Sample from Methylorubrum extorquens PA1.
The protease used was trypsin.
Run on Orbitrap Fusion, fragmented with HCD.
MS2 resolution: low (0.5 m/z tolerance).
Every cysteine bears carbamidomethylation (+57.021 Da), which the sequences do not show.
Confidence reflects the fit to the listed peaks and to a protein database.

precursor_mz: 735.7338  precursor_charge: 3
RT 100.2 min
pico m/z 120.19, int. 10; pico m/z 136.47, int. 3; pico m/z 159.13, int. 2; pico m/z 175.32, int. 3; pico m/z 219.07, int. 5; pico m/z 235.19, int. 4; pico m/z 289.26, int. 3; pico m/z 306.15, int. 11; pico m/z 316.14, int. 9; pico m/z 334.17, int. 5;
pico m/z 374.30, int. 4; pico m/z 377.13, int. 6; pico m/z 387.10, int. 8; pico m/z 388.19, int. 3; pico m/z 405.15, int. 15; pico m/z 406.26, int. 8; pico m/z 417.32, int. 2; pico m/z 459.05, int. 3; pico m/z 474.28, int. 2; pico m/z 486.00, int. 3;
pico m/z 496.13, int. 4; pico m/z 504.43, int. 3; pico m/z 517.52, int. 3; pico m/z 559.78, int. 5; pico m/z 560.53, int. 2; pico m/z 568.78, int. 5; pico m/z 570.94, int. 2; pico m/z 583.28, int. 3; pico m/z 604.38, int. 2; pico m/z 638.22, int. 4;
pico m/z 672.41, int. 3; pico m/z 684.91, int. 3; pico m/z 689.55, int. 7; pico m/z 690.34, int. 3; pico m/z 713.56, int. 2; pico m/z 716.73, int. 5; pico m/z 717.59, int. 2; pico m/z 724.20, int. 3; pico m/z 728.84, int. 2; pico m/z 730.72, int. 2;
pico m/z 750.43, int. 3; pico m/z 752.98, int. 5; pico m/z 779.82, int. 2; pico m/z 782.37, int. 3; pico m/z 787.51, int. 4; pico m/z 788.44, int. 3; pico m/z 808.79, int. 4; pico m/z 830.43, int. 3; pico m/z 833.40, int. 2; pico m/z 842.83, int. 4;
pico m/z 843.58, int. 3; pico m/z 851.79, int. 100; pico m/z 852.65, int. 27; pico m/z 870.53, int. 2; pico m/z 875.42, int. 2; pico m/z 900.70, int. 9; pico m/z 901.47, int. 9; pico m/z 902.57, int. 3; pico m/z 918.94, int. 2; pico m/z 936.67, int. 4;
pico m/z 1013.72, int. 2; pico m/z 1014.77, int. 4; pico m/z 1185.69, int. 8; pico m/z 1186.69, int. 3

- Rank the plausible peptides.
  VSFAVPTGNFGDILAGWVAKR
Match confidence: high, 99%

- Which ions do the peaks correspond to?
  120.19 = imm. F | 175.32 = y1 | 306.15 = a3 | 316.14 = b3-H2O | 334.17 = b3 | 374.30 = y3 | 405.15 = b4 | 504.43 = b5 | 787.51 = y7 | 851.79 = y16++ | 900.70 = y8 | 936.67 = y18++ | 1013.72 = y9 | 1185.69 = y11 | 1186.69 = y11 iso1

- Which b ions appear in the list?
  b3, b4 and b5.

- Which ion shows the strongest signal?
  Identity of m/z 851.79: y16++ - the last 16 residues (PTGNFGDILAGWVAKR), charge 2+.